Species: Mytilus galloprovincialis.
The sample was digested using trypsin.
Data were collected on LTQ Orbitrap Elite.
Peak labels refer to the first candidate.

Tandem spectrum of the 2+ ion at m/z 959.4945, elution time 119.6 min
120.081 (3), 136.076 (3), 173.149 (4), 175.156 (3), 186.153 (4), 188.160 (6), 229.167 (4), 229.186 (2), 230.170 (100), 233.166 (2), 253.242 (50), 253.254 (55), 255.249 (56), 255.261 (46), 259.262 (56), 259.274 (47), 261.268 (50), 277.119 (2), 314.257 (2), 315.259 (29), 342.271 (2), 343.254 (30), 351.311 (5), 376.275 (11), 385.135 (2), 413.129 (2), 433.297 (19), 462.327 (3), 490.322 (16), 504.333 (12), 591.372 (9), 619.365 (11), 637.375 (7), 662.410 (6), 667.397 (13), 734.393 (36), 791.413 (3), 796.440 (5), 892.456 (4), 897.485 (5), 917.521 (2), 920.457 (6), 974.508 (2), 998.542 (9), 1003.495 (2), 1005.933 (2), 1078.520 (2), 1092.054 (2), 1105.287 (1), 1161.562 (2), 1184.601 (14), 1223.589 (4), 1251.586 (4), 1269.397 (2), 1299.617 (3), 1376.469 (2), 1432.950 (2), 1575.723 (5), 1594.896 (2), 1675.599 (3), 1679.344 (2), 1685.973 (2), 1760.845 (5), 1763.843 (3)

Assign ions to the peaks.
mz,ion
120.081,immonium F
136.076,immonium Y
230.170,whole tag
315.259,a1
343.254,b1
376.275,y1
433.297,y2
462.327,a2
490.322,b2
504.333,y3
591.372,a3
619.365,b3
667.397,y4
734.393,b4
791.413,b5
796.440,y5
892.456,a6
897.485,y6
920.457,b6
998.542,y7
1003.495,b7-18
1184.601,y9
1251.586,b9
1299.617,y10
1575.723,y12

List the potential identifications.
[+229.1629]-IFEN[+0.9840]GETTEYAGK[+229.1629] (prob. 0.99)

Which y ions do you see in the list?
y1, y2, y3, y4, y5, y6, y7, y9, y10 and y12.

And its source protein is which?
Dehydrogenase/reductase SDR family member 1 (MGAL_10B080581, A0A8B6BVJ9), residues 237 to 249; the same sequence is also encoded elsewhere (other genes: 1).